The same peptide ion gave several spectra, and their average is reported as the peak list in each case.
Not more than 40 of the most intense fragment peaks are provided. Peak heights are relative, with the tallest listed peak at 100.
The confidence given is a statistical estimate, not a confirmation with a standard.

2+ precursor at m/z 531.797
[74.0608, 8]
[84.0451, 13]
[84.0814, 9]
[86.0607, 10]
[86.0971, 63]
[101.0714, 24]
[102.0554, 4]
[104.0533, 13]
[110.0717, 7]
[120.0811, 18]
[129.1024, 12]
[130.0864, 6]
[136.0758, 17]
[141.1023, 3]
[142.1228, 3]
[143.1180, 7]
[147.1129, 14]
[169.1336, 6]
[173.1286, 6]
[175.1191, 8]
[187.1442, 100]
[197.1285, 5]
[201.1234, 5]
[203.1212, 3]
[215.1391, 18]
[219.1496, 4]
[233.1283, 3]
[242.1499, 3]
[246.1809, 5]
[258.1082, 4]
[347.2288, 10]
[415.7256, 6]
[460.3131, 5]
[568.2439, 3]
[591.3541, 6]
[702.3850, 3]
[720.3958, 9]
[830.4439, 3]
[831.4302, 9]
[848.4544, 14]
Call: TLQEMLTVK, 99%
Modifications: none; Formula: C46H83N11O15S; Intensity explained: 80%; Bonds covered: 7 of 8; Protein match: DNA-directed RNA polymerase subunit beta (rpoB, P0A8V2); Position in protein: 1286-1294; Stretches of unproven order: T1-L2
What each peak is: 74.0608 a1, 84.0451 imm(E-H2O), 84.0814 imm(K-NH3), 86.0971 imm(L/I), 101.0714 imm(Q), 102.0554 imm(E), 104.0533 imm(M), 129.1024 y1-H2O, 130.0864 y1-NH3, 147.1129 y1, 173.1286 internal TV-CO, 187.1442 a2, 197.1285 b2-H2O, 201.1234 internal TV, 215.1391 b2, 242.1499 internal LQ, 246.1809 y2, 258.1082 internal QE, 347.2288 y3, 415.7256 y7-H2O 2+, 460.3131 y4, 591.3541 y5, 702.3850 y6-H2O, 720.3958 y6, 830.4439 y7-H2O, 831.4302 y7-NH3, 848.4544 y7

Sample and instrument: Species of origin: Escherichia coli. Method used for fragmentation: HCD.